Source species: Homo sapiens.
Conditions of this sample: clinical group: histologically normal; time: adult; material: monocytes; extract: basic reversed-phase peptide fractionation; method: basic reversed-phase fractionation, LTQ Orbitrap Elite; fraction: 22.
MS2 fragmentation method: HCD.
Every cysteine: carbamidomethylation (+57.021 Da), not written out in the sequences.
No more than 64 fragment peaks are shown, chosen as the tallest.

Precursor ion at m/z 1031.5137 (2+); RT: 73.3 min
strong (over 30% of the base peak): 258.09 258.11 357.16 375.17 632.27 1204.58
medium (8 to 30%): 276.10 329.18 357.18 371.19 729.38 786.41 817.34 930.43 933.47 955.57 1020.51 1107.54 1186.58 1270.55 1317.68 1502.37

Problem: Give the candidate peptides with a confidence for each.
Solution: [Carbamyl]-MTVQELLPSSFGPEDLQK
ID confidence: 99%

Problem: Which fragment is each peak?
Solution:
1204.58	y11
632.27	b5
357.16	b3-H2O
258.09	b2-H2O
258.11	QE internal
375.17	b3
371.19	QEL internal
729.38	y6
276.10	b2
1317.68	y12
786.41	y7
1186.58	y11-H2O
1020.51	y9
1107.54	y10
357.18	VQE internal
329.18	TVQ internal
933.47	y8

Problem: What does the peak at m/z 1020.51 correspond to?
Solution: m/z 1020.51 is assigned as y9, that is, the last 9 residues (SFGPEDLQK), charge 1+.

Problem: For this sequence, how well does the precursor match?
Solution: Calculated m/z: 1031.5117; error: +1.9 ppm.

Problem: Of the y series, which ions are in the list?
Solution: y6, y7, y8, y9, y10, y11 and y12.

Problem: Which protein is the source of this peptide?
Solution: Cytidine deaminase (CDA, P32320), residues 127 to 144.